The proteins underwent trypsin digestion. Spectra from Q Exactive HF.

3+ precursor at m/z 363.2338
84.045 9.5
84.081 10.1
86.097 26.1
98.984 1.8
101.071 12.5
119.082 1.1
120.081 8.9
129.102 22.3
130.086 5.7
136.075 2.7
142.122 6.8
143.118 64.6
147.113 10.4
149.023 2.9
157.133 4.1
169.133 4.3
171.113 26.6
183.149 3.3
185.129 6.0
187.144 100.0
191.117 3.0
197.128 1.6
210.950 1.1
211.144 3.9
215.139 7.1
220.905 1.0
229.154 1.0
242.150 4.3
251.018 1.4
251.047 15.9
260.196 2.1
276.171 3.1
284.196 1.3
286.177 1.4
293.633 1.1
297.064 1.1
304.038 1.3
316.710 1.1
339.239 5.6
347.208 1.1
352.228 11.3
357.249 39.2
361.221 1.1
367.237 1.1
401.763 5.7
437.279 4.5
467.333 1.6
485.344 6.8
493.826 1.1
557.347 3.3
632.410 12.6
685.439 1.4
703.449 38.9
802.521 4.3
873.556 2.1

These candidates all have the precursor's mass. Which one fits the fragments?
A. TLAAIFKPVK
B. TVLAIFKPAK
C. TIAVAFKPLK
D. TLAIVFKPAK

TIAVAFKPLK, listed as C.

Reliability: 0.99
Fragment annotation:
84.081	K-NH3 immonium
86.097	L/I immonium
120.081	F immonium
129.102	y1-H2O
130.086	y1-NH3
143.118	int AV-CO
147.113	y1
157.133	int IA-CO
171.113	int AV
183.149	int PL-CO
185.129	int IA
187.144	a2
197.128	b2-H2O
211.144	int PL
215.139	b2
242.150	int AVA
260.196	y2
276.171	int FK
284.196	int IAV
286.177	b3
316.710	y5²⁺
339.239	y3-H2O
347.208	int AFK
352.228	y6²⁺
357.249	y3
367.237	b4-H2O
401.763	y7²⁺
437.279	y8²⁺
467.333	y4-H2O
485.344	y4
493.826	y9²⁺
632.410	y5
703.449	y6
802.521	y7
873.556	y8